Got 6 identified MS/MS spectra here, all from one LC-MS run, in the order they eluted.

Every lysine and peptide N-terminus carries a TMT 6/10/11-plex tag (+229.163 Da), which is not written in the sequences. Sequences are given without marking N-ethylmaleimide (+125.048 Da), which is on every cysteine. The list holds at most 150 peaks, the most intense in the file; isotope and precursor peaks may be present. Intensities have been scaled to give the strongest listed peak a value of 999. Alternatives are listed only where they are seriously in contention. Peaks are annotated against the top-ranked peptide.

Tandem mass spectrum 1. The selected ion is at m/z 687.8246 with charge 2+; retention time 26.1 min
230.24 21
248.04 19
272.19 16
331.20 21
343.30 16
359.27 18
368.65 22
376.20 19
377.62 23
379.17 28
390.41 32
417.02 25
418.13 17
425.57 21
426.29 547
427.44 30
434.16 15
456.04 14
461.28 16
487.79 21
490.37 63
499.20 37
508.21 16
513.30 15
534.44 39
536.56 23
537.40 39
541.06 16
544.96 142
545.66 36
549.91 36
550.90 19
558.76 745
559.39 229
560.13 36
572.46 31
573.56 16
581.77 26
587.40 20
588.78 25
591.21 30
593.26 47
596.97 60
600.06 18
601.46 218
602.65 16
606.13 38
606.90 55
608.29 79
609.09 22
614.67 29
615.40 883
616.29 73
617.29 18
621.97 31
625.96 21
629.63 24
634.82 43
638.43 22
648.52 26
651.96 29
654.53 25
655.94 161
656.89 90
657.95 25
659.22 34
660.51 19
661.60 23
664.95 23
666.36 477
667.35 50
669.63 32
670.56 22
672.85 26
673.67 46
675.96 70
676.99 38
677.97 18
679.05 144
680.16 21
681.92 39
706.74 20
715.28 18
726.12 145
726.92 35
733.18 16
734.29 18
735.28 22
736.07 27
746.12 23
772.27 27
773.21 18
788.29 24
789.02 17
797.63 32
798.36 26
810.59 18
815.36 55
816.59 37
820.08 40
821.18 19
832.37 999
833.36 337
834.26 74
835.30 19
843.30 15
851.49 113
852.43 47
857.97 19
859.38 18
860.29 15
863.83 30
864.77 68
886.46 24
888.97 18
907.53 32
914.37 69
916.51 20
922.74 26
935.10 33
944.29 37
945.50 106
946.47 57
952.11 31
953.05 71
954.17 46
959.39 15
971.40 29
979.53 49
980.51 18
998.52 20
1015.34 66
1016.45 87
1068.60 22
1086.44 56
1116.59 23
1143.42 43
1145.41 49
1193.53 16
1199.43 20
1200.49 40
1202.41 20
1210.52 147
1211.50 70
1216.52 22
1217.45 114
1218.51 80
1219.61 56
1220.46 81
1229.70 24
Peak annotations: 788.29 [y7]; 1016.45 [y8 +C]; 587.40 [b2 +EC]; 815.36 [b3 +C]; 914.37 [b4 +V]; 1086.44 [b6 +TA]; 1143.42 [b7 +G]; 1200.49 [b8 +G]; 331.20 [a1]; 559.39 [a2]; 679.05 [p-H2O++]
Shortlist:
* ECCVTAGGR (probable, 90%)

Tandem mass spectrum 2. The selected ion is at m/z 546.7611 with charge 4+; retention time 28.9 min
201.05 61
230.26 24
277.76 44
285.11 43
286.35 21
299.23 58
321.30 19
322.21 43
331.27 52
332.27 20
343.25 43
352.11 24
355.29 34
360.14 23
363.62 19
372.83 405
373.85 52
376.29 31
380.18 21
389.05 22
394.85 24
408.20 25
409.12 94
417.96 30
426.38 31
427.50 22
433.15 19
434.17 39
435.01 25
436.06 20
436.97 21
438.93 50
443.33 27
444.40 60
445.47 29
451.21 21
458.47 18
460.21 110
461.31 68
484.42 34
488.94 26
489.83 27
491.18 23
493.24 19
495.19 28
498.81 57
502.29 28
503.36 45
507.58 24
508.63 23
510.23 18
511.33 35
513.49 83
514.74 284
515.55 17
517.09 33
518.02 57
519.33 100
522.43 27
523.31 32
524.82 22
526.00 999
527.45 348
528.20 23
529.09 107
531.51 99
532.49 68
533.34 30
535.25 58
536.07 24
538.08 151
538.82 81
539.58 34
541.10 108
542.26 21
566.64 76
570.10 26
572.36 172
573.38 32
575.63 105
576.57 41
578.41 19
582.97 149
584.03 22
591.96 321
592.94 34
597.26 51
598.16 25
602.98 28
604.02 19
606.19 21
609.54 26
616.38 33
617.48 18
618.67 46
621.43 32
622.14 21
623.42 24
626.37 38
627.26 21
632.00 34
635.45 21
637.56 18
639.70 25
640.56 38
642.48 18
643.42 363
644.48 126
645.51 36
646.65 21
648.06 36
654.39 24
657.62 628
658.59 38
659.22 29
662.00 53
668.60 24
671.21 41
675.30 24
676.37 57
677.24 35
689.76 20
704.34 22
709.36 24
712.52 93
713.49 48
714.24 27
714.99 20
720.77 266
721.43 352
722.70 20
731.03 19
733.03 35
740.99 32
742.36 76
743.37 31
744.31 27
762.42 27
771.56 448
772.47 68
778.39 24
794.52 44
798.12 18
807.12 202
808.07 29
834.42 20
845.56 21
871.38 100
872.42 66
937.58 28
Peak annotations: 331.27 [y3 +GVR]; 460.21 [y4 +E]; 597.26 [y5 +H]; 372.83 [y6++ +F]; 527.45 [y9++ +GHD]; 591.96 [y10++ +E]; 657.62 [y11++ +M]; 771.56 [y12++ +C]; 514.74 [y12+++]; 807.12 [y13++ +A]; 343.25 [b1 +I]; 572.36 [b3 +TQ]; 643.42 [b4 +A]; 871.38 [b5 +C]; 720.77 [b10++]; 582.97 [y10-H2O++]; 573.38 [b3 isotope]; 598.16 [y5 isotope]; 644.48 [b4 isotope]; 872.42 [b5 isotope]
Shortlist:
* ITQACMEGHDFHEGVR (confident, 99%)

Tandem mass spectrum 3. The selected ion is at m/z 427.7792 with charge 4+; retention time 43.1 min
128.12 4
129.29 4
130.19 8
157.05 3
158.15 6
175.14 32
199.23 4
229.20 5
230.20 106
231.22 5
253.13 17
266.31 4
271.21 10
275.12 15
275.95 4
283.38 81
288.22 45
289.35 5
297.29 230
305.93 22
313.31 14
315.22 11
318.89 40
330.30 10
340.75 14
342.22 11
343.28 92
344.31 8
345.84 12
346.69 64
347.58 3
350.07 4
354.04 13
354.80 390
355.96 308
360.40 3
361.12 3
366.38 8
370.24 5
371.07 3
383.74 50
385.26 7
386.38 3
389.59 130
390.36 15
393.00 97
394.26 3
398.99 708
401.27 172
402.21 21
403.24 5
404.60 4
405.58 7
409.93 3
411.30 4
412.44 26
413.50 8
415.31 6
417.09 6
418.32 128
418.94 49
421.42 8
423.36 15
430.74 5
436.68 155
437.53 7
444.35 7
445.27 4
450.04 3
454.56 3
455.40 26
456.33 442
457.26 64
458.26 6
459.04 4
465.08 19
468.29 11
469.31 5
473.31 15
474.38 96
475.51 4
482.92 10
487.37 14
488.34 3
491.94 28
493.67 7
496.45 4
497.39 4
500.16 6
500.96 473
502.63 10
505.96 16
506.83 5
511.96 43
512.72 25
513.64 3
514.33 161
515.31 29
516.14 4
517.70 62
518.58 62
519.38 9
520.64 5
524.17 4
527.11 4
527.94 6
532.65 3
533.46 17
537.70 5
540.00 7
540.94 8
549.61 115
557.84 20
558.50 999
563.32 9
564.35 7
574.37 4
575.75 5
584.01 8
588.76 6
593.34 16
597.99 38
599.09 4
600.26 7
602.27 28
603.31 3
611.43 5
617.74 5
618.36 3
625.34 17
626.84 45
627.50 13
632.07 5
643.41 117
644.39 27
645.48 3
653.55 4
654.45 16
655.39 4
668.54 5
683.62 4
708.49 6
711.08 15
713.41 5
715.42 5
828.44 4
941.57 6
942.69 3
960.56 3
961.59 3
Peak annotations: 175.14 [y1 +R]; 288.22 [y2 +L]; 401.27 [y3 +L]; 514.33 [y4 +L]; 643.41 [y5 +E]; 500.96 [y6++ +K]; 558.50 [y7++ +D]; 626.84 [y8++ +H]; 418.32 [y8+++]; 343.28 [b1 +L]; 456.33 [b2 +L]; 297.29 [b3++ +H]; 354.80 [b4++ +D]; 597.99 [b6++ +KE]; 398.99 [b6+++]; 436.68 [b7+++ +L]; 474.38 [b8+++ +L]; 491.94 [y6-H2O++]; 549.61 [y7-H2O++]; 402.21 [y3 isotope]; 457.26 [b2 isotope]; 515.31 [y4 isotope]; 644.39 [y5 isotope]
Shortlist:
* LLHDKELLLR (confident, 99%)

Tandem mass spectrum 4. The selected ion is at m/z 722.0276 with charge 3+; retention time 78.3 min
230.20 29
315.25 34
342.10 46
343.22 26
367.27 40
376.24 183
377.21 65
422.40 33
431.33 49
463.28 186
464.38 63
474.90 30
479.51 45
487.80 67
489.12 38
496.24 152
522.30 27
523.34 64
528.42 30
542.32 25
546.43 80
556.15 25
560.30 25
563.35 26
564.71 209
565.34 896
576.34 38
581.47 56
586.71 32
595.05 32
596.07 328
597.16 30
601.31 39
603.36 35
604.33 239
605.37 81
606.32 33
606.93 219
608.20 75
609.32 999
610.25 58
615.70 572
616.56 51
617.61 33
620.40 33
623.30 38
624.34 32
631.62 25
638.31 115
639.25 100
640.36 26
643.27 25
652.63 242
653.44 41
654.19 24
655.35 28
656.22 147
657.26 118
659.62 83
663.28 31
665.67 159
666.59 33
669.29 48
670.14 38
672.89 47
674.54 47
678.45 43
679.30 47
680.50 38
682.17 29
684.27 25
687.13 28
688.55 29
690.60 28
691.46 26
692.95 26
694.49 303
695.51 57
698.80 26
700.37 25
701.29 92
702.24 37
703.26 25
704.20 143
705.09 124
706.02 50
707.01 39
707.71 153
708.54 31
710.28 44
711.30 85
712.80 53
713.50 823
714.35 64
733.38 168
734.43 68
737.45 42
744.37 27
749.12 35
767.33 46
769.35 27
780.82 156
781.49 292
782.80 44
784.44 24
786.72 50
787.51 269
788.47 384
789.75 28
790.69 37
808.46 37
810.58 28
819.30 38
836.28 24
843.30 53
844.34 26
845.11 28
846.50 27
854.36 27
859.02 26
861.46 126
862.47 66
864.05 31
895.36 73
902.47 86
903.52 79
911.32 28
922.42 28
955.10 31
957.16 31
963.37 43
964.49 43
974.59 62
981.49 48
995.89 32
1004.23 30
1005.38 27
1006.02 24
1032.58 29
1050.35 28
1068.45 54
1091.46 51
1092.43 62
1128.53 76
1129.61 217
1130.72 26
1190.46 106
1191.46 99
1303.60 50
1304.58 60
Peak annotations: 376.24 [y1 +K]; 604.33 [y2 +C]; 733.38 [y3 +E]; 861.46 [y4 +Q]; 974.59 [y5 +L]; 659.62 [y8++ +EDV]; 781.49 [y10++ +DE]; 603.36 [b3 +ELM]; 1091.46 [b7]; 1190.46 [b8 +V]; 596.07 [b8++]; 1303.60 [b9 +L]; 652.63 [b9++]; 780.82 [b11++ +QE]; 377.21 [y1 isotope]; 605.37 [y2 isotope]; 734.43 [y3 isotope]; 862.47 [y4 isotope]; 1191.46 [b8 isotope]
Shortlist:
* ELMDEEDVLQECK (probable, 90%)

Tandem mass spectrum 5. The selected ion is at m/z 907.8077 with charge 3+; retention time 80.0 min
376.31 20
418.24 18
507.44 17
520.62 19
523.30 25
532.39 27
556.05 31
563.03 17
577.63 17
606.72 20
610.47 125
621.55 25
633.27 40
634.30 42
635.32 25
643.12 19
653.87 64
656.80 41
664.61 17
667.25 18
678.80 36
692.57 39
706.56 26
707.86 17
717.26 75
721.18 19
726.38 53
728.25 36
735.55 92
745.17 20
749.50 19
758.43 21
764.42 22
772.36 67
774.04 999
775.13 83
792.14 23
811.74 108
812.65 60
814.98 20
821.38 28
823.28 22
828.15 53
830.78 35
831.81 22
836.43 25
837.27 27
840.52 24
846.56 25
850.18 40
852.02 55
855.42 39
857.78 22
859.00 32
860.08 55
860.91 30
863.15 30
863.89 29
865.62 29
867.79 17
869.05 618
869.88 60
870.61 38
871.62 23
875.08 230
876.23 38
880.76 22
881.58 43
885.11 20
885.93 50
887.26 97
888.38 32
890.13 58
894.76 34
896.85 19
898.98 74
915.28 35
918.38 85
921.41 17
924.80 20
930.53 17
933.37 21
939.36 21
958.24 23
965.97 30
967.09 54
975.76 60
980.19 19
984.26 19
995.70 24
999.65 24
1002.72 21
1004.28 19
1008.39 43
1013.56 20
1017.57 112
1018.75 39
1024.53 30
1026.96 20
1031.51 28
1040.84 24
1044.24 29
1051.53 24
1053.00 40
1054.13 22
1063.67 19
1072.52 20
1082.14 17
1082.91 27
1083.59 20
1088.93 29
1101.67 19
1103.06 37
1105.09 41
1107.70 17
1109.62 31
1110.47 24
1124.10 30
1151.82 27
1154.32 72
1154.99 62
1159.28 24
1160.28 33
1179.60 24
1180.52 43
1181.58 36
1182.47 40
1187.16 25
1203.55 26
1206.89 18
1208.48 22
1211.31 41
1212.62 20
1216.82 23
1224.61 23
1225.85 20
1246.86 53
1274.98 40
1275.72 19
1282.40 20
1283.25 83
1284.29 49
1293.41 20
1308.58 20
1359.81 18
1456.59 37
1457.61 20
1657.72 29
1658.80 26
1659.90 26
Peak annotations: 764.42 [y7]; 1008.39 [y9 +DE]; 918.38 [y14++]; 772.36 [b6]; 887.26 [b7 +D]; 610.47 [b13+++]; 735.55 [b16+++ +EFV]; 774.04 [b17+++ +D]; 811.74 [b18+++ +L]; 869.05 [b20+++ +GD]; 888.38 [b7 isotope]
Shortlist:
* ALGGEDDLAKREDEFVDLGDV (confident, 98%)

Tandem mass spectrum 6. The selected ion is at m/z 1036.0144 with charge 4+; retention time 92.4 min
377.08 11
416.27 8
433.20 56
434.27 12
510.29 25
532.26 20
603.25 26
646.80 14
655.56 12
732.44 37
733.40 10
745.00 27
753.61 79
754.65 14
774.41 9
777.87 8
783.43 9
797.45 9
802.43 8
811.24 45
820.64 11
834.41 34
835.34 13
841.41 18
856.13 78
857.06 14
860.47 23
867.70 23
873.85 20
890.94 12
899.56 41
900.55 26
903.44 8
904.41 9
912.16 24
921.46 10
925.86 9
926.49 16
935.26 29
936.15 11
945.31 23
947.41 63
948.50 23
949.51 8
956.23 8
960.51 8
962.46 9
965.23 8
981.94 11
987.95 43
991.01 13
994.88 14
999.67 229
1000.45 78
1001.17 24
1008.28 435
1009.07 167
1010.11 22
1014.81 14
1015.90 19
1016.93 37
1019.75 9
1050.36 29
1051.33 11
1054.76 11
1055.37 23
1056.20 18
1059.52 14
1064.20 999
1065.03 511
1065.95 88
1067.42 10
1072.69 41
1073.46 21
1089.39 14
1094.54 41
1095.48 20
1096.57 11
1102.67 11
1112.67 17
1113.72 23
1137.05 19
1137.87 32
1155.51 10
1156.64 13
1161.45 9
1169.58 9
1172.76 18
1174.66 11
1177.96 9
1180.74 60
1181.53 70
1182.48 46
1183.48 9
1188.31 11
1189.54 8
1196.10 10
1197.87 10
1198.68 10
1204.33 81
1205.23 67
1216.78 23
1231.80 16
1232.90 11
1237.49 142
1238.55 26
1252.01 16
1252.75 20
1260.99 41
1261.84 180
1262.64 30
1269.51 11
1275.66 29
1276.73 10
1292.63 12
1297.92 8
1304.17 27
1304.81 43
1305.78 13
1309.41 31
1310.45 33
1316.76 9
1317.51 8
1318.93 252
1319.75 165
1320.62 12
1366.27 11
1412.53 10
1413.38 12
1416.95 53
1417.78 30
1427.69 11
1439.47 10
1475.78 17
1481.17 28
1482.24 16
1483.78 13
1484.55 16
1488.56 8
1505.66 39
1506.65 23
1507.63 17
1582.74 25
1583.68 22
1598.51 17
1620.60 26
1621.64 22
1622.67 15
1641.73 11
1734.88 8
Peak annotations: 433.20 [y4]; 532.26 [y5 +V]; 603.25 [y6 +A]; 732.44 [y7 +E]; 860.47 [y8 +Q]; 947.41 [y9 +S]; 1094.54 [y10 +F]; 1181.53 [y11 +S]; 1505.66 [y14 +PVQ]; 1008.28 [y19++]; 1072.69 [y20++ +E]; 1582.74 [b13]; 856.13 [b15++ +GA]; 1064.20 [b19++]; 1204.33 [b22++ +PPS]; 1318.93 [b24++ +LD]; 1237.49 [y36-H2O+++]; 434.27 [y4 isotope]; 733.40 [y7 isotope]; 948.50 [y9 isotope]; 1095.48 [y10 isotope]; 1182.48 [y11 isotope]; 1506.65 [y14 isotope]; 1583.68 [b13 isotope]
Shortlist:
* SPPNAGYLVMVSHGASAEEPPSLDPVQSFSQEAVNSGR (confident, 99%)

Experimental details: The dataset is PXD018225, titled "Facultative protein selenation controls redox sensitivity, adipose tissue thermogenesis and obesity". Sample species: Mus musculus. Digested with trypsin. The instrument in this experiment was LTQ Orbitrap Velos; ions were fragmented by CID. MS2 resolution: low (0.5 m/z tolerance).